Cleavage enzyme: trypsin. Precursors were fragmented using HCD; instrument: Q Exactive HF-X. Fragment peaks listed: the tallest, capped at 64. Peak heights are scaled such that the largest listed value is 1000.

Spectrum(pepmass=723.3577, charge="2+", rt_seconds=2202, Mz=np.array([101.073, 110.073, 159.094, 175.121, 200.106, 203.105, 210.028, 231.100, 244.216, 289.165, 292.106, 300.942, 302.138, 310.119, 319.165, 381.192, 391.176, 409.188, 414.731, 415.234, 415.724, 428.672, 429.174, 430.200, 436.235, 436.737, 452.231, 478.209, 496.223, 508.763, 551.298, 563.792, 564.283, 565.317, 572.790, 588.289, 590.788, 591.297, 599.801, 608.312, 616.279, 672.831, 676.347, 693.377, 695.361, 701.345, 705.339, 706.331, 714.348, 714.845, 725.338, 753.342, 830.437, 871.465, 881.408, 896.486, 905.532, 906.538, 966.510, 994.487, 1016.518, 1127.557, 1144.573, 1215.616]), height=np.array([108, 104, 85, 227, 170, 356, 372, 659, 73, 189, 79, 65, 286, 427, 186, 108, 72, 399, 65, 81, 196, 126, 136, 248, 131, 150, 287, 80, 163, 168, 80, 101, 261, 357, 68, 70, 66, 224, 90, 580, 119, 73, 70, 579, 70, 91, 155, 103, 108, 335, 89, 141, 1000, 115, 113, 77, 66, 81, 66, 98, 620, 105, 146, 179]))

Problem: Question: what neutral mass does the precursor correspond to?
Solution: 1444.701 Da, where the mass equals 2 times (m/z − 1.00728).

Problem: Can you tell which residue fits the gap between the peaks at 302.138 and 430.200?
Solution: The spacing of 128.062 matches glutamine (Q), whose residue mass is 128.059.

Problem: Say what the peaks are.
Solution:
m/z 101.07: imm. Q
m/z 110.07: imm. H
m/z 159.09: imm. W
m/z 175.12: y1
m/z 200.11: int. AQ
m/z 203.11: a2
m/z 231.10: b2
m/z 289.17: y2
m/z 302.14: b3
m/z 415.72: y6 2+
m/z 430.20: b4
m/z 452.23: y3
m/z 508.76: y7 2+
m/z 564.28: y8-NH3 2+
m/z 565.32: y4
m/z 572.79: y8 2+
m/z 588.29: a5
m/z 599.80: y9-NH3 2+
m/z 608.31: y9 2+
m/z 616.28: b5
m/z 672.83: y10 2+
m/z 676.35: y5-NH3
m/z 693.38: y5
m/z 714.35: parent-H2O 2+
m/z 714.85: parent-NH3 2+
m/z 753.34: b6
m/z 830.44: y6
m/z 881.41: b7
m/z 994.49: b8
m/z 1016.52: y7
m/z 1127.56: y8-NH3
m/z 1144.57: y8
m/z 1215.62: y9

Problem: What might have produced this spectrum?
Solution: TEAQWHQLYNR
Confidence: 99%

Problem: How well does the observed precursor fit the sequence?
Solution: The mass error is +11.1 ppm, as the calculated m/z is 723.3497.

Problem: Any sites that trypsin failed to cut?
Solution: No.

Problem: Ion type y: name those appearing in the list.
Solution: y1, y2, y3, y4, y5, y6, y7, y8, y9 and y10.